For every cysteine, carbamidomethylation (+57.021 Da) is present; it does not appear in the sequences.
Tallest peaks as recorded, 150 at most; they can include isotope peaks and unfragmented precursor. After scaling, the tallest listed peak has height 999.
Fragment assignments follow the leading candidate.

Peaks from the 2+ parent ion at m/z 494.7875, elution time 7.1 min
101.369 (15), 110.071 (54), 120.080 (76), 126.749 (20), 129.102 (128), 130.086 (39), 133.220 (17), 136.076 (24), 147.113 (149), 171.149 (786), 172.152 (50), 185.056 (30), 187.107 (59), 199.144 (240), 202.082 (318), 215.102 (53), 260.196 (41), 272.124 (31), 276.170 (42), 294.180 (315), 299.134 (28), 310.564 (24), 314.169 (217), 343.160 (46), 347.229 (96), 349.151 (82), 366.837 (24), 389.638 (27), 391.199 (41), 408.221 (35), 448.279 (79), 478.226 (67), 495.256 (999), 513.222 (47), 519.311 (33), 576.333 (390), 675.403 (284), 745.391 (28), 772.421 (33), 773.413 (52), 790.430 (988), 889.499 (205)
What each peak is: y1 at 147.113, y2 at 260.196, y3 at 347.229, y4 at 448.279, y5 at 519.311, y6 at 576.333, y7 at 675.403, y8 at 790.430, y9 at 889.499, b2 at 199.144, b3 at 314.169, y1-H2O at 129.102, y1-NH3 at 130.086, y8-H2O at 772.421, a2 at 171.149, internal VD-CO at 187.107, internal VD at 215.102, internal DVG at 272.124, internal DVGA at 343.160, a2 isotope at 172.152
Match: VVDVGATSLK (0.99)
Monoisotopic mass: 987.5601 Da
Bond coverage: 9 of 9
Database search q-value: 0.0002
Observed mass: 987.560 Da
Residues the ladder does not order: none

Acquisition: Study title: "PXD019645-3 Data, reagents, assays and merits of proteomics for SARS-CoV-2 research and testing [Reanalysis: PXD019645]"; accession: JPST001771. Recorded for this sample: material: cells. The protease here was trypsin. Run on Orbitrap Fusion Lumos.